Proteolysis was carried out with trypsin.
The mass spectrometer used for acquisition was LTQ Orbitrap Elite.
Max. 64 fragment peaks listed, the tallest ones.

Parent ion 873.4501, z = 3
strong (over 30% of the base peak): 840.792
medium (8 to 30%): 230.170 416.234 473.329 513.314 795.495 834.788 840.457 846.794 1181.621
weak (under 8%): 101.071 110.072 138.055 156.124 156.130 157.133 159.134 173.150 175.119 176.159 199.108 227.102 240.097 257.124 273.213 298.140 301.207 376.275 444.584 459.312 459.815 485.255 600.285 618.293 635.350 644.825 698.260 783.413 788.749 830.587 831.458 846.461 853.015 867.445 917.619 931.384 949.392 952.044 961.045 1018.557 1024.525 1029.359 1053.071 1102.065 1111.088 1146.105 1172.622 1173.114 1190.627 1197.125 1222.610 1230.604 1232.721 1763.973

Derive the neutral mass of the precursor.
Neutral mass = 3 × (m/z − 1.00728) = 2617.328 Da.

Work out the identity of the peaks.
230.17 whole tag
273.21 a1
301.21 b1
376.28 y1
416.23 b2
459.31 y4^2
459.82 y4^2 M+1
473.33 y2
485.26 b3-98
600.29 b4-98
644.83 b8-98^2
698.26 b4
795.50 y8^2
830.59 y3
840.79 prec-98^3
853.02 y9^2
867.45 prec-18^3
917.62 y4
931.38 b7-98
952.04 y11-18^2
961.05 y11^2
1018.56 y12^2
1024.53 b13-98^2
1029.36 b7
1053.07 y13-98^2
1102.07 y13^2
1232.72 y7

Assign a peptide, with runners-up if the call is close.
(+229.16)-ADS(+79.97)DSEDK(+229.16)GEESK(+229.16)PK(+229.16) (fairly confident) or (+229.16)-ADSDS(+79.97)EDK(+229.16)GEESK(+229.16)PK(+229.16) (doubtful)
The doubt is over which residue is modified.

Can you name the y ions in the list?
y1, y2, y3, y4, y7, y8, y9, y11, y12 and y13.